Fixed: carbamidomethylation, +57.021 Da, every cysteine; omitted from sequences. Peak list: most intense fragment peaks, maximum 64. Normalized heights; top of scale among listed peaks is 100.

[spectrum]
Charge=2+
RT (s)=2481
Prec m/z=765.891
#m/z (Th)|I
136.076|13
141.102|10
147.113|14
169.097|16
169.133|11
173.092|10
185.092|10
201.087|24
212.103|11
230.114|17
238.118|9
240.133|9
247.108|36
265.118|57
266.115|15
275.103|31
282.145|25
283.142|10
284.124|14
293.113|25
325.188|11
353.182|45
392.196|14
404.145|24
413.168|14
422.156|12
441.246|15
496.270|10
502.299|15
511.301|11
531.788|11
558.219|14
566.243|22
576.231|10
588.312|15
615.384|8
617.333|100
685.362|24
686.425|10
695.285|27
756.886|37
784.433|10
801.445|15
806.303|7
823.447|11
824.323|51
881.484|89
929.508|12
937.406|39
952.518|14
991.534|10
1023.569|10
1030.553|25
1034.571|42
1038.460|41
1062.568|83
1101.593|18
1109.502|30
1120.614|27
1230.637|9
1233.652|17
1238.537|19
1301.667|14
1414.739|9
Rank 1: QTAEATQDAINAGIK
How sure: 99%
Mods: none
Calculated monoisotopic mass: 1529.7686 Da
Matched intensity: 17%
Source protein: DUF1995 domain-containing protein (Esi_0088_0071, D7G8C6)
Location: 87-101
Taxon: Ectocarpus siliculosus
Residues whose order the peaks leave open: Q1-T2, N11-I14
Peak annotations: y1 = 147.113 | y5 = 502.299 | y6 = 615.384 | y7 = 686.425 | y8 = 801.445 | y9 = 929.508 | y10 = 1030.553 | y11 = 1101.593 | y12 = 1230.637 | y13 = 1301.667 | b2 = 230.114 | b2-18 = 212.103 | b3-18 = 283.142 | b3-17 = 284.124 | b4-17 = 413.168 | precursor-18(2+) = 756.886

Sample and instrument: Source organism: Ectocarpus siliculosus. Conditions of this sample: strain: Ec32; material: histones from isolated nuclei; extract: acid-extracted histones, SDS-PAGE gel band, protease digest. Digestion protease: trypsin. Acquisition details: instrument Q Exactive HF-X, fragmentation HCD.